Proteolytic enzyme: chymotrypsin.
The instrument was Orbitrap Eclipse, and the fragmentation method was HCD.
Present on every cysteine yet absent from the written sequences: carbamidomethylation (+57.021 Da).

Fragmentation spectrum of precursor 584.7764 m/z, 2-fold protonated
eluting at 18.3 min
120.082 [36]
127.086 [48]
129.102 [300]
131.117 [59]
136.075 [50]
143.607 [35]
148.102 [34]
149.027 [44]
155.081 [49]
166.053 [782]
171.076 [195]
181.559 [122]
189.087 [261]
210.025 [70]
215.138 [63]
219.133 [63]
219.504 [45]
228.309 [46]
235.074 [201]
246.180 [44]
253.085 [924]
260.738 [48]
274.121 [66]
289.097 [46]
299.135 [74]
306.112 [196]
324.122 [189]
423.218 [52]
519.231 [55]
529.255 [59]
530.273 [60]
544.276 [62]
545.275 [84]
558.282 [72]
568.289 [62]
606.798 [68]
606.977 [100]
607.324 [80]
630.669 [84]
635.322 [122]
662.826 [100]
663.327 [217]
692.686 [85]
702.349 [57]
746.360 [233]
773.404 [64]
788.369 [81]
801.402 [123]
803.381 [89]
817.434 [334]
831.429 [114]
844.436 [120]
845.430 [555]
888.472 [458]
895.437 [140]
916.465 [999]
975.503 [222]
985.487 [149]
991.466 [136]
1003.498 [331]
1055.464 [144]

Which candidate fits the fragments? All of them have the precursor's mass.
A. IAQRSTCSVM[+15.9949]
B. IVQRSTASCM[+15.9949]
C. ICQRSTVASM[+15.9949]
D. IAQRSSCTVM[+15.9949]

ICQRSTVASM[+15.9949], option C. Compare the matched b and y ions: 3 for A, 3 for B, 12 for C and 4 for D.

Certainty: almost certain
Peak assignments:
* 166.05 = y1
* 253.09 = y2
* 324.12 = y3
* 895.44 = y8
* 1055.46 = y9
* 274.12 = b2
* 558.28 = b4
* 746.36 = b6
* 845.43 = b7
* 423.22 = b7 2+
* 916.47 = b8
* 1003.50 = b9
* 189.09 = y2-CH4SO
* 235.07 = y2-H2O
* 306.11 = y3-H2O
* 831.43 = y8-CH4SO
* 991.47 = y9-CH4SO
* 519.23 = y9-H2O 2+
* 985.49 = b9-H2O
* 817.43 = a7
* 888.47 = a8
* 975.50 = a9
* 289.10 = int(CQ)